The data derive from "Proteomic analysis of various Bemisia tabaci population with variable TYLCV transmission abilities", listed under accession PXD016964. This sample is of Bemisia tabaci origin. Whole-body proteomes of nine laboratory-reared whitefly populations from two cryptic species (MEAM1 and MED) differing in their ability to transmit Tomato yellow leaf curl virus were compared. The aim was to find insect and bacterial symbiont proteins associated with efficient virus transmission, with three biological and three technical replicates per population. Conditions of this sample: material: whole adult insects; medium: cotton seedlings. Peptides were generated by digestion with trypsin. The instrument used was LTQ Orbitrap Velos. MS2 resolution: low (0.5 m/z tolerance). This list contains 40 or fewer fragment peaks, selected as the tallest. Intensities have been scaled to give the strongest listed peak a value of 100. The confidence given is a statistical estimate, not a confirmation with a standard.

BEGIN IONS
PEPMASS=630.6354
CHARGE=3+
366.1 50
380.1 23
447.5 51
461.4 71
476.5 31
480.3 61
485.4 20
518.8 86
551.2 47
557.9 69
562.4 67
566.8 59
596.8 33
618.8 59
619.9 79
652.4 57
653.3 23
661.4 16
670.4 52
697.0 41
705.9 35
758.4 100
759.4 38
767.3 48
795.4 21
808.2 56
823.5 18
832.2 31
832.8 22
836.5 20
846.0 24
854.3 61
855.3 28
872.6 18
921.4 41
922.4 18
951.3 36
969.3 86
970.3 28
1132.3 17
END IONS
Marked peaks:
mz,ion
480.3,y4
551.2,y5
652.4,y6
767.3,y7
854.3,y8
969.3,y9
485.4,y9^2
1132.3,y10
566.8,y10^2
697.0,y12^2
832.2,y14^2
758.4,b6
380.1,b6^2
921.4,b7
461.4,b7^2
518.8,b8^2
562.4,b9^2
619.9,b10^2
670.4,b11^2
705.9,b12^2
808.2,b14^2
872.6,b15^2
823.5,y14-18^2
661.4,b11-18^2
653.3,y6 isotope
759.4,b6 isotope
855.3,y8 isotope
922.4,b7 isotope
970.3,y9 isotope
Suggested sequence: IIRDPYYDSDTAGFEK
Certainty: high
Mods: none; Molecular formula: C85H124N20O29; Intensity explained: 76%; Bonds covered: 11 of 15; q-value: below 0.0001; Protein match: Phosphotyrosine protein phosphatase I domain-containing protein (BEMITA_LOCUS12598, A0A9P0F8K4); Precursor neutral mass: 1888.884 Da; Residues the ladder does not order: R3-D4, P5-Y6, G13-F14